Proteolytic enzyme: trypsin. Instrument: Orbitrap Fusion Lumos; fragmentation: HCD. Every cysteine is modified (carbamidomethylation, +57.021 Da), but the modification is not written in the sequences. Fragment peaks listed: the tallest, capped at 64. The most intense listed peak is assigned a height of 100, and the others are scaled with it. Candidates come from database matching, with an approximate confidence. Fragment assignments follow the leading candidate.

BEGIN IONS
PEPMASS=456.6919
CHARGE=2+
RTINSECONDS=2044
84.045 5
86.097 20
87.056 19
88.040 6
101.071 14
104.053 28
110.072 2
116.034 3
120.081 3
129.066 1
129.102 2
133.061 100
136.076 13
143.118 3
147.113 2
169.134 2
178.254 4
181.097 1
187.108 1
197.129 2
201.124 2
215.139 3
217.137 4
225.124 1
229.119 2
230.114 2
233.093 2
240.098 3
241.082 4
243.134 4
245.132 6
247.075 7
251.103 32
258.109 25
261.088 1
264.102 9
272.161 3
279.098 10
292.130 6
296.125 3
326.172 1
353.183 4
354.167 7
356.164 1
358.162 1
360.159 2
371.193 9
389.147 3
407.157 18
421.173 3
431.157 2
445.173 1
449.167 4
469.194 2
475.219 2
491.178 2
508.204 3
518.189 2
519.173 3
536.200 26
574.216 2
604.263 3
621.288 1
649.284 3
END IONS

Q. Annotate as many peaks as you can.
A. {"84.045": "imm(E-H2O)", "86.097": "imm(L/I)", "87.056": "imm(N)", "88.040": "a1", "101.071": "imm(Q)", "104.053": "imm(M)", "116.034": "y1-NH3", "133.061": "y1", "136.076": "imm(Y)", "215.139": "int EL-CO", "217.137": "int LM-CO", "225.124": "int EL-H2O", "230.114": "int QE-CO", "240.098": "int QE-H2O", "243.134": "int EL", "245.132": "int LM", "247.075": "y2-NH3", "251.103": "a2", "258.109": "int QE", "261.088": "b2-H2O", "264.102": "y2", "279.098": "b2", "292.130": "int YQ", "353.183": "int QEL-H2O", "360.159": "y3-NH3", "371.193": "int QEL", "389.147": "b3-H2O", "407.157": "b3", "421.173": "int YQE", "508.204": "a4", "518.189": "b4-H2O", "519.173": "b4-NH3", "536.200": "b4", "621.288": "a5", "649.284": "b5"}

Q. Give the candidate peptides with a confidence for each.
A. DYQELMN 95%

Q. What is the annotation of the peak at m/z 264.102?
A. The ion at m/z 264.102 is y2, corresponding to the last 2 residues (MN), charge 1+.